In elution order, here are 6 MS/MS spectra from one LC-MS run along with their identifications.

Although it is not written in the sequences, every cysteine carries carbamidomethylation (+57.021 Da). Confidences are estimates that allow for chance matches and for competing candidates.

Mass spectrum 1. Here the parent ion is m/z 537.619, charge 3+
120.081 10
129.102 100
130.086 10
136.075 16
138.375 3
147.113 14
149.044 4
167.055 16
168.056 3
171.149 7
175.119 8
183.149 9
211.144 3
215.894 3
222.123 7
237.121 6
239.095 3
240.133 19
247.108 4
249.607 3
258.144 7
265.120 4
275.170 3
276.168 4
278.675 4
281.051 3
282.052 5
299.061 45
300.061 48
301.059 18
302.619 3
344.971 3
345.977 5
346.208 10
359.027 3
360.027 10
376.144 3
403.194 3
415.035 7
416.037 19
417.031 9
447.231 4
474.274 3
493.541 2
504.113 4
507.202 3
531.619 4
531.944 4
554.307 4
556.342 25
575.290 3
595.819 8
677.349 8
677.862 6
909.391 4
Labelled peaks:
| m/z | ion |
|---|---|
| 129.102 | y1-H2O |
| 556.342 | y5 |
| 240.133 | b2-H2O |
| 136.075 | immonium Y |
| 147.113 | y1 |
| 346.208 | y3 |
| 120.081 | immonium F |
| 130.086 | y1-NH3 |
| 677.349 | y11++ |
| 595.819 | y10++ |
| 258.144 | b2 |
| 278.675 | y5++ |
| 909.391 | b7-H2O |
| 531.619 | precursor-H2O+++ |
| 531.944 | precursor-NH3+++ |
| 275.170 | y2 |
| 507.202 | int(TEEF) |
| 403.194 | b3-H2O |
Top candidate: EKYTEEFKPIAQK, 0.99
Precursor neutral mass: 1609.835 Da
Residues the ladder does not order: E1-K2, T4-K8, P9-I10

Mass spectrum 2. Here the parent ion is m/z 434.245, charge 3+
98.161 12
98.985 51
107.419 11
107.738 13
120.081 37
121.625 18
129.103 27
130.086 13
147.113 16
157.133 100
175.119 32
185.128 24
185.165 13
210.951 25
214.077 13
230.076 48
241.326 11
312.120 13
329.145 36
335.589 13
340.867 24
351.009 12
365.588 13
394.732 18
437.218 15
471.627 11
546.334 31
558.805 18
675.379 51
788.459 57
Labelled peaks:
| m/z | ion |
|---|---|
| 157.133 | a2 |
| 788.459 | y7 |
| 675.379 | y6 |
| 230.076 | int(ND) |
| 329.145 | int(NDV) |
| 175.119 | y1 |
| 546.334 | y5 |
| 185.128 | b2 |
| 394.732 | y7++ |
| 558.805 | y10++ |
Top candidate: ALNDVIESGKVR, 0.90
Precursor neutral mass: 1299.713 Da
Residues the ladder does not order: A1-L2, N3-V5, S8-V11

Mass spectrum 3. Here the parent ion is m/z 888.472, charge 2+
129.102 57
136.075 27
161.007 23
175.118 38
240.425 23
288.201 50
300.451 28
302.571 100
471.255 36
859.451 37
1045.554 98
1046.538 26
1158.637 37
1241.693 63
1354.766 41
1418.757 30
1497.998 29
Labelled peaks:
| m/z | ion |
|---|---|
| 1045.554 | y10 |
| 288.201 | y2 |
| 1354.766 | y13-CH4SO |
| 175.118 | y1 |
| 859.451 | y8 |
| 1158.637 | y11 |
| 471.255 | b4 |
| 1418.757 | y13 |
Top candidate: DNKIM(ox)ISVSGIQADLR, 0.90
Precursor neutral mass: 1774.929 Da
Residues the ladder does not order: D1-K3, S7-V8, S9-D14

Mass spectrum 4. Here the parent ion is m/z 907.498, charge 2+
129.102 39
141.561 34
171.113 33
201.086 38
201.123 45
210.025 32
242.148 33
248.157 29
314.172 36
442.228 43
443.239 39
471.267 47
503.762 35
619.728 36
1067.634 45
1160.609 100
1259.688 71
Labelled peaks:
| m/z | ion |
|---|---|
| 1160.609 | y11 |
| 1259.688 | y12 |
| 442.228 | b5 |
| 129.102 | y1-H2O |
| 201.086 | b2 |
| 314.172 | b3 |
| 242.148 | int(IAG) |
| 171.113 | int(GL) |
| 248.157 | y2 |
Top candidate: EAIAGLVGAEVDKLAETK, 0.90
Precursor neutral mass: 1812.981 Da
Residues the ladder does not order: E1-A2, A4-G5, G8-E16, T17-K18

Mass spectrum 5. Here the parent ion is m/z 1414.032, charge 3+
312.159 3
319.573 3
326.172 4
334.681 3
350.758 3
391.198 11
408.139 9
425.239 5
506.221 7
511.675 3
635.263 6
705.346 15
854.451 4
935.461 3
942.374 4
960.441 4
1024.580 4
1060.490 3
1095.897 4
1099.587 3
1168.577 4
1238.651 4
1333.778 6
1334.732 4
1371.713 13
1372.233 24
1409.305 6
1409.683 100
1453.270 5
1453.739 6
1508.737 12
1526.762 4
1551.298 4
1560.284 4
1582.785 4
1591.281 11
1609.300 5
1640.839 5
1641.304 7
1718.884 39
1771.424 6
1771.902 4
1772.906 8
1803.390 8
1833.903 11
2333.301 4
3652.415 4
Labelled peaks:
| m/z | ion |
|---|---|
| 1409.683 | y13 |
| 1718.884 | y16 |
| 705.346 | y13++ |
| 1371.713 | y26++ |
| 1508.737 | y14 |
| 1833.903 | y17 |
| 1591.281 | y29++ |
| 391.198 | b3 |
| 408.139 | int(YDE) |
| 1803.390 | y33++ |
| 506.221 | b4 |
| 635.263 | b5 |
| 1640.839 | y30++ |
| 1453.270 | y27++ |
| 425.239 | int(PDLV) |
| 1526.762 | y28++ |
| 326.172 | int(PDL) |
| 1582.785 | y29-NH3++ |
| 1168.577 | y10 |
| 960.441 | b8 |
Top candidate: NLYDEPDLVEM(ox)YPGIIVEATKDPIVPGSGLCTNFTISR, 0.90
Precursor neutral mass: 4239.074 Da
Residues the ladder does not order: N1-Y3, P6-L8, P13-K21, P23-I24, P26-S28, G29-R38

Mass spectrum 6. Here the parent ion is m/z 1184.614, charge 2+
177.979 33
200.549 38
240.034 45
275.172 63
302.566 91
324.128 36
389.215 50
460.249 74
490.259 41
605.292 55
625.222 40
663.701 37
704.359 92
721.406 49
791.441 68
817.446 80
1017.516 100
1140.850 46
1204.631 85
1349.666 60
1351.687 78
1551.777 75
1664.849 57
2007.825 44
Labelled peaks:
| m/z | ion |
|---|---|
| 1017.516 | b9 |
| 704.359 | b6 |
| 1204.631 | y12 |
| 817.446 | b7 |
| 1351.687 | y13 |
| 1551.777 | y15 |
| 460.249 | y5 |
| 791.441 | y8 |
| 275.172 | y3 |
| 1349.666 | b12 |
| 1664.849 | y16 |
| 605.292 | b5 |
| 389.215 | y4 |
| 490.259 | b4 |
Top candidate: KFVDDVLAEFGQIDAFIANAGK, 0.99
Precursor neutral mass: 2367.213 Da
Residues the ladder does not order: K1-D4, A8-E9, G11-Q12, I13-D14, A15-I17, A20-K22

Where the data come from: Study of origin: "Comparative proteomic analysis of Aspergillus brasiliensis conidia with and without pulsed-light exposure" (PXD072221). Sample origin: Aspergillus brasiliensis CBS 101740. Conditions of this sample: strain: CBS 101740; material: conidia; treatment: pulsed light; dose: 1.24 J/cm2. Digestion: trypsin. Measured on Q Exactive HF.